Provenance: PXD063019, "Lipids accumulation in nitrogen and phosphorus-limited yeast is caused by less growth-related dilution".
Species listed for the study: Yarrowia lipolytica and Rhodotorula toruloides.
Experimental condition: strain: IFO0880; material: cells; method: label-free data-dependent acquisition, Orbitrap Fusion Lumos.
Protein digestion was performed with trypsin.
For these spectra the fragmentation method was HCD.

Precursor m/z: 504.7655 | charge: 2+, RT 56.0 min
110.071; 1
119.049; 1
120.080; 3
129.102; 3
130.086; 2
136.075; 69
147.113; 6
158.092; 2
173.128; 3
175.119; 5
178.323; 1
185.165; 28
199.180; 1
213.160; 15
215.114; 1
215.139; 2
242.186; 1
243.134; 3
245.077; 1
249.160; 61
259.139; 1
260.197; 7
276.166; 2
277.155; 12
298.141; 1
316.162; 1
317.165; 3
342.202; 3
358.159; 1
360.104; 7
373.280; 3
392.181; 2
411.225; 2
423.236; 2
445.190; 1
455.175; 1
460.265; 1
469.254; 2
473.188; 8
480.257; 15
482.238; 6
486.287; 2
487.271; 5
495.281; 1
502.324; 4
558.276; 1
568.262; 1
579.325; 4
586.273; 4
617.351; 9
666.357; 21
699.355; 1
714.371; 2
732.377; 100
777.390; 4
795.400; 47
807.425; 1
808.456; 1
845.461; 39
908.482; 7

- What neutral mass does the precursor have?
  Neutral mass = 2 × (m/z − 1.00728) = 1007.516 Da.

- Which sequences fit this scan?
  YLDDELLK (prob. 99%)

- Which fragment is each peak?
  129.102 (y1-H2O), 130.086 (y1-NH3), 136.075 (imm(Y)), 147.113 (y1), 215.139 (int(EL-CO)), 242.186 (y2-H2O), 243.134 (int(EL)), 245.077 (int(DE)), 249.160 (a2), 260.197 (y2), 277.155 (b2), 358.159 (int(DEL)), 360.104 (int(DDE)), 373.280 (y3), 392.181 (b3), 423.236 (y7²⁺), 473.188 (int(LDDE)), 502.324 (y4), 617.351 (y5), 714.371 (y6-H2O), 732.377 (y6), 845.461 (y7)